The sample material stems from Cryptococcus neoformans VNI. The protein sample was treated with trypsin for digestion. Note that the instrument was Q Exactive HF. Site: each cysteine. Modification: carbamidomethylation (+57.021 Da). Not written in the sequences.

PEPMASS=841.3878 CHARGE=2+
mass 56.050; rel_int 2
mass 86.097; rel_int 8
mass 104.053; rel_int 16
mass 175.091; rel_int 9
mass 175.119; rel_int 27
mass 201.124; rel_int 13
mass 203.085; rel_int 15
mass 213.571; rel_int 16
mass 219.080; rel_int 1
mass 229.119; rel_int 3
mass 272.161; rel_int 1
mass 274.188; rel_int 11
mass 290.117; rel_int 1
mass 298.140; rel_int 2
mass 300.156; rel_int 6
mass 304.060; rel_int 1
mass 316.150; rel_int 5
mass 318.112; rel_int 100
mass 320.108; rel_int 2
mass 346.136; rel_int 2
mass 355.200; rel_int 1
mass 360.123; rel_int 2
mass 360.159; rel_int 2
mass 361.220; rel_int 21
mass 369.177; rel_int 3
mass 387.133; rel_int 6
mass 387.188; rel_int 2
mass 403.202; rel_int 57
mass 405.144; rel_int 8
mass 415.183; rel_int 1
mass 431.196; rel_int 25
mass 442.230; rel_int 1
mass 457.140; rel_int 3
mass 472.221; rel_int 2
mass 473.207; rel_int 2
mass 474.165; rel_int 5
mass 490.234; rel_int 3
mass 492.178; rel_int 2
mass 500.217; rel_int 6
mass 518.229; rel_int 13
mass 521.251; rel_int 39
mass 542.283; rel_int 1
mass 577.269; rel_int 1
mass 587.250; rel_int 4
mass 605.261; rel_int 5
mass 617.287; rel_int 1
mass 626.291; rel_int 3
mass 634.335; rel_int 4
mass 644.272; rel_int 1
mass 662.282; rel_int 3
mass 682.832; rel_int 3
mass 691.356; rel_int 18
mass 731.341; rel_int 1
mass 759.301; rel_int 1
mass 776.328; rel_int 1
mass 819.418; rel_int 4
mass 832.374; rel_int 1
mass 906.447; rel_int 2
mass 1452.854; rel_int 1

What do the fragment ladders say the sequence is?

The 2+ precursor ion, m/z 841.3878, has neutral mass 1680.761 Da.

From a start of water plus a proton (19.018), the y ions read from the C-terminal end:
y1 175.119: +156.101 = R
y2 274.188: +99.069 = V
y3 361.220: +87.032 = S
y4 521.251: +160.031 = C(+57.02)
y5 634.335: +113.084 = L/I
y6 691.356: +57.021 = G
y7 819.418: +128.062 = Q
y8 906.447: +87.029 = S
Remaining mass between the last y ion and MH+: 775.32 = an open gap

In the b series, reading runs from the N-terminus and begins at a proton (1.007):
b2 203.085: +202.078 = a gap that may be A + M, or D + S, or T + T (this step gives no order)
b3 318.112: +115.027 = D
b4 431.196: +113.084 = L/I
b5 518.229: +87.033 = S
b6 605.261: +87.032 = S
b7 662.282: +57.021 = G
b8 776.328: +114.046 = N

Sequence with mass gaps: (202.078 Da)DLSSGNSQGLCSVR. Each L may be isoleucine.

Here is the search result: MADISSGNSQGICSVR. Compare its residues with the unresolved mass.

MA weighs 202.078, for the gap of 202.078.
Its calculated mass is 1680.756 Da, and the precursor gives 1680.761.

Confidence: confident
Assigned peaks:
318.112,b_3+
403.202,a_4+
521.251,y_4+
175.119,y_1+
431.196,b_4+
361.220,y_3+
691.356,y_6+
104.053,imm. M
203.085,b_2+
518.229,b_5+
201.124,internal IS
274.188,y_2+
175.091,a_2+
86.097,imm. L/I
300.156,internal ADI
500.217,b_5-H2O+
316.150,internal DIS
605.261,b_6+
634.335,y_5+
819.418,y_7+
587.250,b_6-H2O+
682.832,y_13++
229.119,internal DI
626.291,y_12++
662.282,b_7+
490.234,a_5+
906.447,y_8+
387.188,internal ADIS
346.136,internal SSGN
298.140,internal DIS-H2O
731.341,y_14-H2O++
290.117,a_3+
617.287,y_12-H2O++
644.272,b_7-H2O+
759.301,b_8-NH3+
577.269,a_6+
776.328,b_8+
832.374,prec-H2O++